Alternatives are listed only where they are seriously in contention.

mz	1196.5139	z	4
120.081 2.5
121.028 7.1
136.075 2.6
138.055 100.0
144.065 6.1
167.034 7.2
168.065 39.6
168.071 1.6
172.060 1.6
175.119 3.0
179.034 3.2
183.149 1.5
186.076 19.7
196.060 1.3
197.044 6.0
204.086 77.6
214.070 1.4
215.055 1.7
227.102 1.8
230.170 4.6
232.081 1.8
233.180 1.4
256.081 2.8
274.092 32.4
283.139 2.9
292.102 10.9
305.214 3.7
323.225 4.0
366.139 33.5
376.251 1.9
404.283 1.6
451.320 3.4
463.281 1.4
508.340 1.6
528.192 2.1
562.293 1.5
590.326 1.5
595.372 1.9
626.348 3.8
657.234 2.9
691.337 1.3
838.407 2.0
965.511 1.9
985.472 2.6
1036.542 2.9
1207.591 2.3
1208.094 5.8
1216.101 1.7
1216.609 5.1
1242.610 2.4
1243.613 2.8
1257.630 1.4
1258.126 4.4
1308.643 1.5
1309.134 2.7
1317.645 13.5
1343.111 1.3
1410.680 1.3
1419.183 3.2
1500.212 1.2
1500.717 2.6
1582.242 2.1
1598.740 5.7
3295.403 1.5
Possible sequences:
* (tmtpro)-ENLTAPGSDSAVFFEQGTTR, glycosylated (about 2352 Da of glycan, composition uncertain) (highly likely)
Assigned peaks: 138.055 HexNAc fragment, 204.086 HexNAc, 168.065 HexNAc-2H2O, 366.139 HexHexNAc, 274.092 NeuAc-H2O, 186.076 HexNAc-H2O, 1317.645 Y1(2+), 292.102 NeuAc, 144.065 HexNAc fragment, 1598.740 y15, 305.214 intact tag, 1419.183 Y2(2+), 175.119 y1, 657.234 HexHexNAcNeuAc, 1243.613 y11+i, 985.472 y8, 1500.717 Y3(2+)+i, 120.081 immonium F, 1242.610 y11, 528.192 Hex2HexNAc, 838.407 y7, 1216.101 Y0(2+), 562.293 y5, 691.337 y6, 1500.212 Y3(2+)

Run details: Taxon: Homo sapiens. Digest: trypsin. Spectra were acquired by HCD fragmentation; the instrument was Orbitrap Exploris 480.